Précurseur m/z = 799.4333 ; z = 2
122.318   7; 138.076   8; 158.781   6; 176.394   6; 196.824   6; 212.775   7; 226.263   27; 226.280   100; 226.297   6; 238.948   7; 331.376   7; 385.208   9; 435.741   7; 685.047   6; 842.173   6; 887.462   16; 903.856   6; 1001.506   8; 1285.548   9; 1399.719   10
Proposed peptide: VVGEVINPETIHYK (90%)
Modified residues: none | Elemental formula: C73H116N18O22 | Calculated monoisotopic mass: 1596.8512 Da | Intensity explained: 16% | Neutral mass: 1596.852 Da | Residues the ladder does not order: G3-E4, V5-I6, P8-K14
Explained peaks: 385.208: b4, 887.462: y7, 1001.506: y8, 1399.719: y12

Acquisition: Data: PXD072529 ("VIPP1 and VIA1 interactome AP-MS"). Species in the dataset: Synechocystis sp. PCC 6803 and Chlamydomonas reinhardtii. Sample conditions: extract: co-immunoprecipitation eluate, in-gel trypsin digest. Enzyme: trypsin. The fragments were produced by HCD.